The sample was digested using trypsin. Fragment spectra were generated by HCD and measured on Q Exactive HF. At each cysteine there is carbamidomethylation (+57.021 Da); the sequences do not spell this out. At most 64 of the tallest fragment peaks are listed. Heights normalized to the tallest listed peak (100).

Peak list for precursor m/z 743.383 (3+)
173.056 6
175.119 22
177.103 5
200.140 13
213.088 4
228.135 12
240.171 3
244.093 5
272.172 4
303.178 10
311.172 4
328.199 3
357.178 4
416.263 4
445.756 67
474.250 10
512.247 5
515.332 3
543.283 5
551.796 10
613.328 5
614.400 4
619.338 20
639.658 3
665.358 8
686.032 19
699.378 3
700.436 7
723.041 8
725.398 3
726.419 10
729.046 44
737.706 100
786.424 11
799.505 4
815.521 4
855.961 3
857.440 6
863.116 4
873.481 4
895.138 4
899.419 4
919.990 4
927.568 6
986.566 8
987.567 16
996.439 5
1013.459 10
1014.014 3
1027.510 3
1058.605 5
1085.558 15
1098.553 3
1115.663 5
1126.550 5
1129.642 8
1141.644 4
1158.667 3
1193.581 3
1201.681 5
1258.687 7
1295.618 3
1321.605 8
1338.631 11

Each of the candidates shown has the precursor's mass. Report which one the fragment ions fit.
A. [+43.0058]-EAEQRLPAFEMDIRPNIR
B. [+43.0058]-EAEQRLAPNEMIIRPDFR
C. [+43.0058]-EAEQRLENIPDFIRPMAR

Chosen: C ([+43.0058]-EAEQRLENIPDFIRPMAR). Matched ions (b and y): 8 for A, 5 for B and 13 for C.

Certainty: 85%
Annotated peaks: y1 = 175.119 | y4 = 474.250 | y7^2+ = 445.756 | y9^2+ = 551.796 | y11^2+ = 665.358 | y13^2+ = 786.424 | y15^3+ = 619.338 | y17^3+ = 686.032 | b1 = 173.056 | b2 = 244.093 | b7 = 899.419 | b8 = 1013.459 | b9 = 1126.550 | b11 = 1338.631 | b17^2+ = 1027.510 | y5-NH3 = 613.328 | y7-NH3 = 873.481 | y9-NH3 = 1085.558 | y9-NH3^2+ = 543.283 | y14-NH3^2+ = 855.961 | y15-NH3^2+ = 919.990 | b8-NH3 = 996.439 | b11-NH3 = 1321.605 | a9 = 1098.553 | prec-NH3^3+ = 737.706 | internal-NI-CO = 200.140 | internal-PD = 213.088 | internal-NI = 228.135 | internal-LEN = 357.178